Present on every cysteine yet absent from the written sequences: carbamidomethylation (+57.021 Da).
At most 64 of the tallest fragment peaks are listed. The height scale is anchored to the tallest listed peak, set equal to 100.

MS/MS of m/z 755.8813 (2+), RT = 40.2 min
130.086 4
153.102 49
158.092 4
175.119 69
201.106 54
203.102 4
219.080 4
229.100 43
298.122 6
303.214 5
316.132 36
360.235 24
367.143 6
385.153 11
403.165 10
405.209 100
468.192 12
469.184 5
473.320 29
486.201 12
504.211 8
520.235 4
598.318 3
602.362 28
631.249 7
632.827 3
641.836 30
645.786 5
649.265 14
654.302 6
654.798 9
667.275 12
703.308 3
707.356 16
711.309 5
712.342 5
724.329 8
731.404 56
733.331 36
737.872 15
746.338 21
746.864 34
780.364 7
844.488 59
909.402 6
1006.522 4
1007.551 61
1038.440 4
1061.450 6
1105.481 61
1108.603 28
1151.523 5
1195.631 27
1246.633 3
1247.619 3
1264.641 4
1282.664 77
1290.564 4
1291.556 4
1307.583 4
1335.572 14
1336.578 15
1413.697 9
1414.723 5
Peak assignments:
175.119	y1
303.214	y2
360.235	y3
473.320	y4
602.362	y5
731.404	y6
844.488	y7
1007.551	y8
1108.603	y9
1195.631	y10
598.318	y10 2+
1282.664	y11
641.836	y11 2+
1413.697	y12
707.356	y12 2+
229.100	b2
316.132	b3
403.165	b4
504.211	b5
667.275	b6
780.364	b7
909.402	b8
1038.440	b9
1151.523	b10
158.092	y1-NH3
632.827	y11-H2O 2+
298.122	b3-H2O
385.153	b4-H2O
486.201	b5-H2O
649.265	b6-H2O
201.106	a2
219.080	int. MS
Rank 1: PMSSTYIEELGKR
Confidence: 0.99
Mods: none | Formula: C65H107N17O22S | Calculated monoisotopic mass: 1509.7497 Da | Intensity explained: 62%

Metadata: Organism: Homo sapiens. Ion dissociation was performed by HCD.